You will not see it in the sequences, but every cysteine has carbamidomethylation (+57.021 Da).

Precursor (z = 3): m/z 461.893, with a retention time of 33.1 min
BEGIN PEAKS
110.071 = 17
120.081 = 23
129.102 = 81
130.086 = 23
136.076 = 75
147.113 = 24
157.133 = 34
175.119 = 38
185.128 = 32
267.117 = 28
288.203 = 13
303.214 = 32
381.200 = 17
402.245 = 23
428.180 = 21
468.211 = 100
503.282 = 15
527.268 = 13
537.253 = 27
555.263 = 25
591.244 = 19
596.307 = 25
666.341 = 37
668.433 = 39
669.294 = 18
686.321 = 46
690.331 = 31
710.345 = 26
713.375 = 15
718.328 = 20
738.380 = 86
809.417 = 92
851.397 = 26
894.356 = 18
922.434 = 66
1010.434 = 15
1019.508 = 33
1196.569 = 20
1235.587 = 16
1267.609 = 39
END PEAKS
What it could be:
1. SRHSSYYEQVK (confidence 0.99)
Mods: none
Chemical formula: C60H90N18O20
Theoretical neutral mass: 1382.6579 Da
Bonds covered: 6 of 10
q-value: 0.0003
Observed mass: 1382.657 Da
Peak identities:
ion	m/z
y1	147.113
y4	503.282
y5	666.341
b3	381.200
b5	555.263
b6	718.328
b8	1010.434
y1-H2O	129.102
y1-NH3	130.086
b5-H2O	537.253
a5	527.268
a6	690.331
imm(H)	110.071
imm(Y)	136.076

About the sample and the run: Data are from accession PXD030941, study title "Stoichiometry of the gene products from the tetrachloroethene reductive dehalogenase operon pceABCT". Digestion of the proteins employed trypsin. Instrument of acquisition: Orbitrap Exploris 480.